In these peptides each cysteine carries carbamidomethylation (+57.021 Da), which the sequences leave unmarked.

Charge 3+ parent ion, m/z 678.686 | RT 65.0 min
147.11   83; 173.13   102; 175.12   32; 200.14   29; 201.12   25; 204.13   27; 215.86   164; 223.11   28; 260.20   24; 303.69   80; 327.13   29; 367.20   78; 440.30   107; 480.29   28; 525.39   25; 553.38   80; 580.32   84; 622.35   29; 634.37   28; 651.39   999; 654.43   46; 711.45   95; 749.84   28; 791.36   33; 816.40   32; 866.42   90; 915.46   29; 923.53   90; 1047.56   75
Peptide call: RAVIITGPDNMDEAALYGK - 0.99
Theoretical neutral mass: 2033.0252 Da; Cleavages seen: 11 of 18; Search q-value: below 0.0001; Source protein: Anthranilate phosphoribosyltransferase (trpD, Q8DVF6); Position in protein: 213-231; Taxon: Streptococcus mutans
Fragment matches: 147.11 (y1), 204.13 (y2), 367.20 (y3), 480.29 (y4), 622.35 (y6), 866.42 (y8), 440.30 (b4), 553.38 (b5), 654.43 (b6), 711.45 (b7), 923.53 (b9), 327.13 (int. PDN)

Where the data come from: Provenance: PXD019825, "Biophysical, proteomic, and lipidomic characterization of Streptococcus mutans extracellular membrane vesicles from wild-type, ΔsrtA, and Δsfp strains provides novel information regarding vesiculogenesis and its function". The origin of the sample is Streptococcus mutans serotype C. Sample details: material: cytoplasmic membrane; medium: Terleckyj defined medium; genotype: srtA deletion. Digestion of the proteins employed trypsin. The instrument was Q Exactive HF.